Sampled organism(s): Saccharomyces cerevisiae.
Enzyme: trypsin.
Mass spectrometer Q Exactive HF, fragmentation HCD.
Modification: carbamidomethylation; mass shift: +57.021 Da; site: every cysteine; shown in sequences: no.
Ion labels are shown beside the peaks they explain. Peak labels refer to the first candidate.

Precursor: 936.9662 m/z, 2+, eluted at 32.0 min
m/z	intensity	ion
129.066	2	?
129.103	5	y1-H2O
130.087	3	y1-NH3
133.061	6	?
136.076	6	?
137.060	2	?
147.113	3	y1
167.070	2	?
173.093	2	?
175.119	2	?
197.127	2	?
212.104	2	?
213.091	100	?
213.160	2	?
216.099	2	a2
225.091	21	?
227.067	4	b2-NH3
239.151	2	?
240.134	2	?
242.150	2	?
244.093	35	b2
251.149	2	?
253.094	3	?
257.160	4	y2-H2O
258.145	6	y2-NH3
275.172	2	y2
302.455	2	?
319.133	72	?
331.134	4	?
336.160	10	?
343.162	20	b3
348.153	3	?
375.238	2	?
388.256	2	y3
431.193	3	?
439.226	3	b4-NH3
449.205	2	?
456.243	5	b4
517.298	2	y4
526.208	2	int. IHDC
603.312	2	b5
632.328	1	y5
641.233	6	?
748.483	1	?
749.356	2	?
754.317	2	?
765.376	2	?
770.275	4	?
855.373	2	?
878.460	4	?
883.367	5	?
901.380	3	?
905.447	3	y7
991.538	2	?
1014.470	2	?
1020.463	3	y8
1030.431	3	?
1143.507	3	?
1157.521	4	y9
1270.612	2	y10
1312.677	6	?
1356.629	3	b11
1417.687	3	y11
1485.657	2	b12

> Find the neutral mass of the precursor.
Multiplying (m/z − 1.00728) by 2 gives a neutral mass of 1871.918 Da.

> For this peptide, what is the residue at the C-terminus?
K, lysine.

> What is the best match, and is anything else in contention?
1. DQVLFIHDCLDELQK	near certain

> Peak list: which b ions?
b2, b3, b4, b5, b11 and b12.

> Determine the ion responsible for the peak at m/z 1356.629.
The signal at m/z 1356.629 corresponds to b11, namely the first 11 residues (DQVLFIHDCLD), charge 1+.

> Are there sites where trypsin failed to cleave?
Missed cleavages: none.